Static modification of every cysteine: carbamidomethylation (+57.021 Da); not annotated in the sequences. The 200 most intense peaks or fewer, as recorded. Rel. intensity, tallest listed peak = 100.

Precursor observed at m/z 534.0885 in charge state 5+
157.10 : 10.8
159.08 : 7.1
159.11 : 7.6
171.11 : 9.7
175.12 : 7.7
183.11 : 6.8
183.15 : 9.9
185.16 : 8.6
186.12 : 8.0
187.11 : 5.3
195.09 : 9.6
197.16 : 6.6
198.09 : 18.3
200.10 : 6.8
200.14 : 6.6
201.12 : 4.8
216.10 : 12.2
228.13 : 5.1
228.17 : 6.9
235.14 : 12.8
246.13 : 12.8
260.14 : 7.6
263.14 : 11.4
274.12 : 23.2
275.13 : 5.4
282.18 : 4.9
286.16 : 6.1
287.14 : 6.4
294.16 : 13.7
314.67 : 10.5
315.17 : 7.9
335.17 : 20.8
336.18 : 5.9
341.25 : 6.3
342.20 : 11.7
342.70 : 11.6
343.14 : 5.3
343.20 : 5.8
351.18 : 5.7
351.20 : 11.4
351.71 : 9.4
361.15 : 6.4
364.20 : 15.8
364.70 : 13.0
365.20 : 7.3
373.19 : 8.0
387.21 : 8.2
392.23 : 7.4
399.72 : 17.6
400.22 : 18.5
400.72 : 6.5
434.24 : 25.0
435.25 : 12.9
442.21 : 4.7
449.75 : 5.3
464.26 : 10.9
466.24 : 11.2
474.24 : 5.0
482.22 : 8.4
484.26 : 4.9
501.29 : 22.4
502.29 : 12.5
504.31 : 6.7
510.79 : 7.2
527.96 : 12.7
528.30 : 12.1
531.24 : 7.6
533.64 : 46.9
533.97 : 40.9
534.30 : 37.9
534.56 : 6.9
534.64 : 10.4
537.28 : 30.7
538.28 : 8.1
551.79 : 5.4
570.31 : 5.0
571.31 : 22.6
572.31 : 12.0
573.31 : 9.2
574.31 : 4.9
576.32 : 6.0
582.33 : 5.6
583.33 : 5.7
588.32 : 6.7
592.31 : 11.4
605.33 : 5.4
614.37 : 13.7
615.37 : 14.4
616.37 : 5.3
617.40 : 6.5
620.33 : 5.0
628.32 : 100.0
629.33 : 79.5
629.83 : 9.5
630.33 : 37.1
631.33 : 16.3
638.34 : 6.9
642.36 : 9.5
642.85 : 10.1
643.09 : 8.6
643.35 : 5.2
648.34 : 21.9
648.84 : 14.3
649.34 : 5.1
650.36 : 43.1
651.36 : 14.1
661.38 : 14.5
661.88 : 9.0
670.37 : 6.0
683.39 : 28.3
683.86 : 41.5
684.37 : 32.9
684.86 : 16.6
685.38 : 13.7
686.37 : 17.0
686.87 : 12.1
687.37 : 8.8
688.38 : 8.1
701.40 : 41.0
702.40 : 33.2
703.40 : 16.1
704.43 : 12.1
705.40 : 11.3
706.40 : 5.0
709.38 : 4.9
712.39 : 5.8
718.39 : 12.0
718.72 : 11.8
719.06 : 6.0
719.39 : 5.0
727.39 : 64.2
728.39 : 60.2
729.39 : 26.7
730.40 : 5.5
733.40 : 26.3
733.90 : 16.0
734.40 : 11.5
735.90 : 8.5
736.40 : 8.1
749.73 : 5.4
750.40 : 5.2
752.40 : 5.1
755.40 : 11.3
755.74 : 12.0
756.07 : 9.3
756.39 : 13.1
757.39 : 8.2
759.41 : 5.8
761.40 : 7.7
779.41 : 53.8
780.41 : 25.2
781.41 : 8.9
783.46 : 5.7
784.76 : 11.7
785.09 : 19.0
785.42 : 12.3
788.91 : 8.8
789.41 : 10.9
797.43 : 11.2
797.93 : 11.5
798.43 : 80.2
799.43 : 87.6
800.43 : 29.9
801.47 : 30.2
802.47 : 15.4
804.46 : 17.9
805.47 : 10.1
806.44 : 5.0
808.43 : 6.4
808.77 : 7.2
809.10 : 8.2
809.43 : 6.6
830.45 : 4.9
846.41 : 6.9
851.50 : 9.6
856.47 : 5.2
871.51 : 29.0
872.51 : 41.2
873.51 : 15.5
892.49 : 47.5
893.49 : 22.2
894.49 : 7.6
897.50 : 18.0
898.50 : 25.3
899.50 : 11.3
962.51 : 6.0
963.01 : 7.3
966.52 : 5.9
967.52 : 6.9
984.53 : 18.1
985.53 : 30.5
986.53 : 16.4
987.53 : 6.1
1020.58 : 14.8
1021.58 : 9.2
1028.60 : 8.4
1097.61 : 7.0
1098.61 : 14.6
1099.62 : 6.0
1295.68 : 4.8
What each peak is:
157.10 b2
175.12 y1
198.09 int GSA-H2O
216.10 int GSA
228.13 int VAG
287.14 int GSAA
315.17 int VAGS
434.24 b13^3
466.24 y3
510.79 y8^2
537.28 y4
538.28 y4+i
576.32 y9^2
592.31 b18^3
648.34 y11^2
648.84 y11^2+i
649.34 y11^2+2i
650.36 y5
651.36 y5+i
683.86 y12^2
684.37 y12^2+i
684.86 y12^2+2i
686.37 b14^2
686.87 b14^2+i
687.37 b14^2+2i
718.39 y19^3
718.72 y19^3+i
719.06 y19^3+2i
719.39 y19^3+3i
733.40 y13^2
733.90 y13^2+i
734.40 y13^2+2i
779.41 y6
780.41 y6+i
781.41 y6+2i
784.76 y21^3
785.09 y21^3+i
785.42 y21^3+2i
788.91 y14-NH3^2
797.43 y14^2
797.93 y14^2+i
808.43 y22^3
808.77 y22^3+i
809.10 y22^3+2i
809.43 y22^3+3i
892.49 y7
893.49 y7+i
894.49 y7+2i
962.51 y17^2
963.01 y17^2+i
1020.58 y8
1021.58 y8+i
1295.68 y11
Best hit: VGSAAQTKAMKQVAGSMKLELAQYR
Confidence in the match: 99%
Also possible: none in contention
Mods: none
Calculated monoisotopic mass: 2665.4044 Da
Mass error: +0.7 ppm
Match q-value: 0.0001
Protein's organism: Drosophila melanogaster
Observed mass: 2665.406 Da
Apparently also in the isolation window: KVLCLSVAVGHVGMK, charge 3, m/z 533.30; its peaks: b2 228.17, y3 335.17, b3 341.25, b4 501.29, y5 571.31, b5 614.37, y6 628.32, b6 701.40, y7 727.39, y8 798.43, b8 871.51, y9 897.50, y10 984.53, y11 1097.61

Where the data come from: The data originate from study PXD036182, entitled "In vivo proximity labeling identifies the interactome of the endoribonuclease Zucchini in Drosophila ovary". Biological source: Drosophila melanogaster. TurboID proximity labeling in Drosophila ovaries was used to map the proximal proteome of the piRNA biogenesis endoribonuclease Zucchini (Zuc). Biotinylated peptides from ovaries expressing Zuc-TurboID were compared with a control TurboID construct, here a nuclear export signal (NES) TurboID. Protease used: trypsin. Tandem mass spectra were obtained on Orbitrap Eclipse by means of HCD fragmentation.